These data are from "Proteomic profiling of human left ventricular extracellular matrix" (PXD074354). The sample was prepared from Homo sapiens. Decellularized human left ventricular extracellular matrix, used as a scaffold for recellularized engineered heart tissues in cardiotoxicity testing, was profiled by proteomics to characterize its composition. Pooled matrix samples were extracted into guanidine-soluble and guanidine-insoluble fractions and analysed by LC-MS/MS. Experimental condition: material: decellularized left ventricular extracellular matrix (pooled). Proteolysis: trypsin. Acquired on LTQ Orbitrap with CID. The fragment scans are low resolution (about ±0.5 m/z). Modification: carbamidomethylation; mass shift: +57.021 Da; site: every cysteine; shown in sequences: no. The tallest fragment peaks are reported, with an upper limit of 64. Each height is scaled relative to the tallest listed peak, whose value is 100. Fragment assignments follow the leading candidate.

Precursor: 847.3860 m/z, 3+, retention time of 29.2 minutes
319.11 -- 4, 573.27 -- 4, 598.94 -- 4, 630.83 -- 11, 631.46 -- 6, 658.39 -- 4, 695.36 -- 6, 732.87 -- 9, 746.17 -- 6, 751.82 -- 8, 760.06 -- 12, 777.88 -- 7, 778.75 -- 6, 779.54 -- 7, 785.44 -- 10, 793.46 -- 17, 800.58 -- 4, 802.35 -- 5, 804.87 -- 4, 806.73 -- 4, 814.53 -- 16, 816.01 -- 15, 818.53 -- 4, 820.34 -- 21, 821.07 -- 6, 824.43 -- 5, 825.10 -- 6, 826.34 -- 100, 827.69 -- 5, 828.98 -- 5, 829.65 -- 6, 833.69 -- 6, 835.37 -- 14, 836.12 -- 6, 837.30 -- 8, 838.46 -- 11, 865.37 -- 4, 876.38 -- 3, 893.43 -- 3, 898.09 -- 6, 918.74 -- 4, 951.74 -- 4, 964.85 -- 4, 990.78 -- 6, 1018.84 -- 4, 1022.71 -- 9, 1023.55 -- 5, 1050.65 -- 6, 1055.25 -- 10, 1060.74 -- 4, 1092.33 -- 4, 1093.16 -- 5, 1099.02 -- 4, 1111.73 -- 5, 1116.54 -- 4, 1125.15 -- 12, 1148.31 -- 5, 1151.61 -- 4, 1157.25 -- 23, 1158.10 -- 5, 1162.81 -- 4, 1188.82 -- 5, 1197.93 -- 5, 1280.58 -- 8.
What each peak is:
mz,ion
319.11,y3
893.43,y8
1022.71,y9
1151.61,y10
1280.58,y11
1157.25,y19 2+
814.53,y20 3+
630.83,b10 2+
695.36,b11 2+
760.06,b12 2+
824.43,b13 2+
1055.25,b17 2+
1111.73,b18 2+
876.38,y8-NH3
1023.55,y9 M+1
Leading candidate: VKEM[Oxidation]NERLEDEEEM[Oxidation]NAELTAK (confidence 0.99)
PTMs: oxidation on M4 and oxidation on M14
Molecular formula: C102H170N28O43S2
Share of listed intensity explained: 23%
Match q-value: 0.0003
Stretches of unproven order: E3-D10, M14-E17, T19-K21